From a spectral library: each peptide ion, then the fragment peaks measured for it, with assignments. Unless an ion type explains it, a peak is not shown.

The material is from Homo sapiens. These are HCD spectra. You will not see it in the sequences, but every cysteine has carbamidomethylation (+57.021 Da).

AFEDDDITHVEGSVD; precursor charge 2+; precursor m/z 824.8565
102.056|8.0 Imm-E;
110.072|7.5 Imm-H;
120.082|82.7 Imm-F;
134.046|6.0 y1;
145.062|1.7 int GS;
159.114|7.9 int SV-28;
187.109|13.1 int SV;
191.119|100.0 a2;
219.114|65.7 b2;
226.121|11.3 int GSV-18;
227.067|1.7 int ED-18;
233.114|31.6 y2;
237.136|10.0 int HV;
239.115|4.6 int TH;
244.131|4.6 int GSV;
245.078|2.2 int ED;
249.125|5.0 int FE-28;
277.119|8.3 int FE;
338.184|5.2 int THV;
346.093|1.9 int DDD;
348.157|9.1 b3;
377.169|3.9 y4;
392.147|3.8 int FED;
463.184|4.6 b4;
467.228|4.2 int DITH;
475.133|4.9 int EDDD;
578.212|2.0 b5;
693.237|5.4 b6;
699.796|4.0 b13-18^2;
708.813|1.9 b13^2;
742.337|8.3 y7;
806.322|2.0 b7;
843.387|14.3 y8;
907.381|4.5 b8;
938.451|1.8 y9-18;
956.475|4.5 y9;
1026.422|4.7 b9-18;
1044.434|7.1 b9;
1071.495|6.4 y10;
1115.500|1.8 a10;
1143.491|11.4 b10;
1186.527|11.1 y11;
1272.548|14.0 b11;
1301.560|18.5 y12;
1329.551|6.0 b12;
1398.588|15.3 b13-18;
1412.594|7.7 y13-18;
1416.595|12.9 b13;
1430.600|17.0 y13
Est. probability: 99%

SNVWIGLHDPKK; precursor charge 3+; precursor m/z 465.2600
110.072|9.3 Imm-H;
129.102|35.8 y1-18;
130.086|13.0 y1-17;
143.118|3.2 int IG-28;
147.113|19.2 y1;
159.092|32.4 Imm-W;
171.113|1.7 int IG;
174.087|10.0 a2;
184.071|1.7 b2-18;
185.056|22.3 b2-17;
186.124|7.1 int NV-28;
202.082|100.0 b2;
214.119|1.1 int NV;
226.155|35.1 int PK;
253.093|22.0 int HD;
257.196|1.3 y2-18;
258.160|8.1 int VW-28;
272.176|31.2 int WI-28;
273.155|2.6 a3;
275.207|7.0 y2;
283.142|3.0 b3-18;
284.123|5.6 b3-17;
286.155|20.9 int VW;
300.170|4.0 int WI;
301.149|9.7 b3;
308.171|4.2 int GLH;
312.677|2.9 y5^2;
341.183|1.2 int DPK;
354.250|6.5 y3-18;
357.191|3.5 int WIG;
366.178|6.6 int LHD;
372.260|82.1 y3;
397.728|7.3 y7^2;
400.195|1.4 int NVW;
421.252|5.1 int IGLH;
423.198|35.9 int GLHD;
454.272|14.0 y8^2;
470.204|6.2 b4-17;
478.241|2.9 int HDPK;
487.287|8.7 y4;
547.310|7.3 y9^2;
596.843|4.2 y10^2;
624.347|12.9 y5;
737.430|4.5 y6;
776.445|1.7 y7-18;
794.450|49.1 y7;
907.533|21.5 y8;
1093.624|1.7 y9
Est. probability: 99%

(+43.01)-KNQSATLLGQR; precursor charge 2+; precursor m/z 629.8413
158.094|3.6 y1-17;
175.121|17.8 y1;
186.090|4.3 int GQ;
215.141|4.5 int TL;
216.101|2.6 int QS;
286.155|2.9 b2;
299.177|1.7 int LGQ;
303.182|2.7 y2;
343.175|5.8 y3-17;
360.203|27.8 y3;
456.263|6.7 y4-17;
473.289|23.9 y4;
478.275|3.2 y9-18^2;
586.378|17.3 y5;
670.397|1.6 y6-17;
687.424|49.6 y6;
758.462|37.3 y7;
827.480|5.8 y8-18;
845.495|64.5 y8;
938.511|3.0 b9-18;
955.541|11.9 y9-18;
956.529|24.5 b9;
973.555|67.5 y9;
1070.573|100.0 y10-17
Est. probability: 90%